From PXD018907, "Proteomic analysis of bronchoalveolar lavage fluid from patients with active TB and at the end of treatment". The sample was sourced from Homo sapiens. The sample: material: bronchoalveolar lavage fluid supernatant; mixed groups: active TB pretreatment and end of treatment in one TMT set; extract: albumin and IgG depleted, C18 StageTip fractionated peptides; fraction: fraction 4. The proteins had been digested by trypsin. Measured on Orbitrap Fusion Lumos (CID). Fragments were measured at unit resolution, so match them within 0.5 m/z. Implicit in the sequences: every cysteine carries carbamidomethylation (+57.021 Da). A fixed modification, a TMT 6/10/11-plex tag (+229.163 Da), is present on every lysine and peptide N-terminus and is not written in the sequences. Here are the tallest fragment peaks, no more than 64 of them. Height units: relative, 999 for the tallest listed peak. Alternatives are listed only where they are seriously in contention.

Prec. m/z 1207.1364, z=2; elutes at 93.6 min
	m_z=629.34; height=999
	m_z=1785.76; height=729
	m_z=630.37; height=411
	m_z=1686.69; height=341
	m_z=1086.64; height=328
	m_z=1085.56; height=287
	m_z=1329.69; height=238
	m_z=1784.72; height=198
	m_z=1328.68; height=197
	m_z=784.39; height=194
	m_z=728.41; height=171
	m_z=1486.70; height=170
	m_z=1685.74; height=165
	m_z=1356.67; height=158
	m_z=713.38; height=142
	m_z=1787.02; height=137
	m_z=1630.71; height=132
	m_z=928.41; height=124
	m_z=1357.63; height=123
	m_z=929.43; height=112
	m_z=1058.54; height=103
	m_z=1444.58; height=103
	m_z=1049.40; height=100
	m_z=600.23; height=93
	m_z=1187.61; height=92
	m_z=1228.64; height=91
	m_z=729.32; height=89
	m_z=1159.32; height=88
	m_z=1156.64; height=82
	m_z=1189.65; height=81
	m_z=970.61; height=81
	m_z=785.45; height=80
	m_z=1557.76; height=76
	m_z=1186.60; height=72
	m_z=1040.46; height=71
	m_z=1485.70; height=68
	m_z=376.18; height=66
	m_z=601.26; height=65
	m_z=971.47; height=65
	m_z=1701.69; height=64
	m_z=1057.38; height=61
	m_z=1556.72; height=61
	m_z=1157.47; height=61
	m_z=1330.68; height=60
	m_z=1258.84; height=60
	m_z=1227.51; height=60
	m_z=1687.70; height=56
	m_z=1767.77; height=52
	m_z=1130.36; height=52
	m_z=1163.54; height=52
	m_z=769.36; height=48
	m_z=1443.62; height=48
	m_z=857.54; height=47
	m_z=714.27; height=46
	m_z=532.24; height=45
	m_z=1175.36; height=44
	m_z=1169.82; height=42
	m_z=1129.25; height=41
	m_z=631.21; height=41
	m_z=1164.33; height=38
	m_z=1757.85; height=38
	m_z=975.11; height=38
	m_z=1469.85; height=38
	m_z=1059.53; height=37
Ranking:
* SPGELAWDAAEEAEVPGVK | 99%
Mods: only the fixed ones; Calculated mass: 2412.2579 Da; Error: +0.2 ppm; Intensity explained: 53%; Bonds covered: 15 of 18; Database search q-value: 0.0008; Protein match: Chloride intracellular channel protein 6 (CLIC6, Q96NY7); Position in protein: 322-340; Residues the ladder does not order: P2-E4, G17-V18
Peak assignments:
629.34	y4
630.37	y4 13C
1085.56	b8
1784.72	b15
1328.68	y11
784.39	b6
728.41	y5
1685.74	b14
1356.67	b11
713.38	b5
928.41	y7
1357.63	b11 13C
1049.40	y18^2+
600.23	b4
729.32	y5 13C
1156.64	b9
970.61	b7
785.45	b6 13C
1186.60	y9
1485.70	b12
376.18	y1
1556.72	b13
1157.47	b9 13C
1227.51	b10
1767.77	b15-NH3
1443.62	y12
857.54	y6
714.27	b5 13C
532.24	y3